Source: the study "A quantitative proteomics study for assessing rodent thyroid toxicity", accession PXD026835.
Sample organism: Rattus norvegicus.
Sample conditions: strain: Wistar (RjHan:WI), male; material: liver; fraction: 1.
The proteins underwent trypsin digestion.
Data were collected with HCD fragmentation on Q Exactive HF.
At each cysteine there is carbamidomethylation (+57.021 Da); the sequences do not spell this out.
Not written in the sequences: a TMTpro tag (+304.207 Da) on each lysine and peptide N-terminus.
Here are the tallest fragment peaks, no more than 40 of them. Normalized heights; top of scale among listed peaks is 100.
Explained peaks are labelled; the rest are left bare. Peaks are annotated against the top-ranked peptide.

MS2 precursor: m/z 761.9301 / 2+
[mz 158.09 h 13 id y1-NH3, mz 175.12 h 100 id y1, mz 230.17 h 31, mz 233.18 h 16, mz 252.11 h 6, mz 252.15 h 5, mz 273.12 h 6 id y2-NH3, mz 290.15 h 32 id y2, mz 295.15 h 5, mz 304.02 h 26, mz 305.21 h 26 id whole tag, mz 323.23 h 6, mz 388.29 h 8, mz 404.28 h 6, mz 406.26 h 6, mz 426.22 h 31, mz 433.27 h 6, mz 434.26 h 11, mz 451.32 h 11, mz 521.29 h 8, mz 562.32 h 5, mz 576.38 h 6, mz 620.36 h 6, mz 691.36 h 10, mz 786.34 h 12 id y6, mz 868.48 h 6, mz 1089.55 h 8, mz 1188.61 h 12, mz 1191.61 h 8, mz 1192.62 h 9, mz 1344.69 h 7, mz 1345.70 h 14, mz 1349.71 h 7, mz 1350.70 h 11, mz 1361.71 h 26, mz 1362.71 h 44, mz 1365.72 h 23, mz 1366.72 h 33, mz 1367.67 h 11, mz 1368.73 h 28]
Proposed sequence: KGYFEDR
Match probability: 95%
PTMs: only the fixed ones | Elemental formula: C57[13C]14H109N13[15N]4O19 | Calculated mass: 1521.8437 Da | Intensity explained: 29% | Source protein: Glutamine synthetase (Glul, P09606) | Taxon: Rattus norvegicus | Neutral mass: 1521.846 Da